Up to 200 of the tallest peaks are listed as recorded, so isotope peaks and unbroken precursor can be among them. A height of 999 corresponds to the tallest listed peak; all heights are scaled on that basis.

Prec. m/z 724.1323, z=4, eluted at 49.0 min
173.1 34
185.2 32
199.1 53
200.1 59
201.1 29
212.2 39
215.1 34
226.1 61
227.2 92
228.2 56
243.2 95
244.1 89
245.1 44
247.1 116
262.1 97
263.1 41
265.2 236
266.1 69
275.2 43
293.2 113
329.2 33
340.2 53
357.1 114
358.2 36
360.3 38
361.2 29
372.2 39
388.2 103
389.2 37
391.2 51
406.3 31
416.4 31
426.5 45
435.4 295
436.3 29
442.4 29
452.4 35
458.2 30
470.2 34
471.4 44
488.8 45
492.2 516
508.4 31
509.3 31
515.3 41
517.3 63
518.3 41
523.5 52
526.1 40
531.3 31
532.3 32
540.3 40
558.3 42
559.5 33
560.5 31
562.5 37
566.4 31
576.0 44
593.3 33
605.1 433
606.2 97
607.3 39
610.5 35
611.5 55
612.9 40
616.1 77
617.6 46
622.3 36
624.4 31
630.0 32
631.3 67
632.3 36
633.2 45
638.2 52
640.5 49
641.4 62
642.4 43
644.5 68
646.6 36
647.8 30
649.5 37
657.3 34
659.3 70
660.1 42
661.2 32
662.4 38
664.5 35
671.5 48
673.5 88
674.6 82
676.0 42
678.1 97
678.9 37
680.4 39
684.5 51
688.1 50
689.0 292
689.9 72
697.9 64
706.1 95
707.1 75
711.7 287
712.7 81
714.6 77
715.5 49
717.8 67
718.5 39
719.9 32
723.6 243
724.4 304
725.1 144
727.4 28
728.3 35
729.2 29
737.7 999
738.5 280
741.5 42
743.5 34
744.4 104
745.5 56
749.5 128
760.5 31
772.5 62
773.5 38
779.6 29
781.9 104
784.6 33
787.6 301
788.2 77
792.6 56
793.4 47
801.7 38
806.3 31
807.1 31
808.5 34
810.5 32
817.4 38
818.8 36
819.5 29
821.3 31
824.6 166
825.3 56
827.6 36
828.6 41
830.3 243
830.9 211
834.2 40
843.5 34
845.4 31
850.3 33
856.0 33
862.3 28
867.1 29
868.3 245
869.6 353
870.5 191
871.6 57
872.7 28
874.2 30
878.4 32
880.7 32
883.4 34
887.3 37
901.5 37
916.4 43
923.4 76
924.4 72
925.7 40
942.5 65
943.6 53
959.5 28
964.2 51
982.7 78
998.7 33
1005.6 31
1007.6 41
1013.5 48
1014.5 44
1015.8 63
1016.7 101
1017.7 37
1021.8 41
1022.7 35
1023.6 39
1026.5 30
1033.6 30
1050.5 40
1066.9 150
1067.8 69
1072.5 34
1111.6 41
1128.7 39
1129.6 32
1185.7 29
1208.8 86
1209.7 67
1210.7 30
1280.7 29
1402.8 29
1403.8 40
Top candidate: EYLENITWDKQPPAPELPQEVIRK
ID confidence: very strong, 99%
Modifications: none
Elemental formula: C132H205N33O40
Calculated monoisotopic mass: 2892.5022 Da
Mass error: -0.7 ppm
Explained intensity: 39%
Species: Ruminiclostridium cellulolyticum
Precursor neutral mass: 2892.500 Da
Ion assignments:
a2+: 265.2
b2+: 293.2
b3-H2O+: 388.2
b3-H2O+ iso1: 389.2
b3+: 406.3
y3+: 416.4
y7++: 435.4
y13+++: 492.2
y4+: 515.3
y10++: 605.1
y5+: 644.5
y17+++: 678.1
y12++: 689.0
y18+++: 711.7
y13++: 737.7
b6-H2O+: 744.4
b6-H2O+ iso1: 745.5
y19+++: 749.5
y6+: 772.5
y6+ iso1: 773.5
y20+++: 787.6
y21+++: 830.3
y22+++: 868.3
y7+: 869.6
y7+ iso1: 870.5
y8+: 982.7
y18++: 1066.9
y9+: 1111.6
y10+: 1208.8
y10+ iso1: 1209.7

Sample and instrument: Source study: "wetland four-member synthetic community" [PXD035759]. Experimental condition: organism: Ruminiclostridium cellulolyticum + Desulfovibrio vulgaris + Methanospirillum hungatei + Methanosaeta concilii; strain: H10 + Hildenborough + JF-1 + GP6; material: cells (quad-culture cell pellet); medium: modified VM medium with 10 g/L cellulose. Digestion protease: trypsin. The measurements used LTQ Orbitrap Elite as the mass spectrometer and HCD for fragmentation. Expect fragment mass errors of up to 0.5 m/z.